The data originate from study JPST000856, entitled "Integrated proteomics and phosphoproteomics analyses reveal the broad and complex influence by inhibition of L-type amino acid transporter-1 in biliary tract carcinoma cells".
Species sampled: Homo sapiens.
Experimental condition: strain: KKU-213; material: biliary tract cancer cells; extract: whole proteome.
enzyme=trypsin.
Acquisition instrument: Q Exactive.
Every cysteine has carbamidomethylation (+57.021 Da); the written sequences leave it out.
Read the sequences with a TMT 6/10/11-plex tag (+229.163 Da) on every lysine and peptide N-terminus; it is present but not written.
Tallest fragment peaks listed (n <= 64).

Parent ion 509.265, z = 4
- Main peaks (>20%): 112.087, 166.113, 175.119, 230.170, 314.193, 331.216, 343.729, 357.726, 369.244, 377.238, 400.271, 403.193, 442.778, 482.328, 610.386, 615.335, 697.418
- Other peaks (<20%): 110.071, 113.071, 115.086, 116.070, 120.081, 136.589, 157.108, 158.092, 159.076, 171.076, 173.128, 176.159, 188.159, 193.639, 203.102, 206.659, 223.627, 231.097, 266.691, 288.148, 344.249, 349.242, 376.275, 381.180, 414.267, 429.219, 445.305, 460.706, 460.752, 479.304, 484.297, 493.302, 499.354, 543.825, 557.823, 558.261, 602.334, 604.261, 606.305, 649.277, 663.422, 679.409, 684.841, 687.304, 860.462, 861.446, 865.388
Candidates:
* RLQSIGTEN[+0.9840]TEEN[+0.9840]RR (prob. 99%)
Calculated mass: 2033.0341 Da; Matched intensity: 63%; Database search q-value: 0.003; Source protein: Fructose-bisphosphate aldolase A (ALDOA, P04075); Position in protein: 43-57; Order taken from the database: Q3-S4, T10-E11
Assignments:
175.119: y1 +R
331.216: y2 +R
166.113: y2++
223.627: y3++ +N[+0.9840]
288.148: y4++ +E
403.193: y6++ +TE
460.706: y7++ +N[+0.9840]
604.261: y10++ +GTE
193.639: b1++ +R
499.354: b2 +L
357.726: b4++ +QS
414.267: b5++ +I
442.778: b6++ +G
493.302: b7++ +T
557.823: b8++ +E
615.335: b9++ +N[+0.9840]
157.108: y1-H2O
158.092: y1-NH3
314.193: y2-NH3
429.219: y3-NH3
558.261: y4-NH3
687.304: y5-NH3
482.328: b2-NH3
610.386: b3-NH3
697.418: b4-NH3
484.297: b7-H2O++
159.076: internal-GT
203.102: internal-TE-CO
231.097: internal-TE
112.087: imm. R-NH3
230.170: intact tag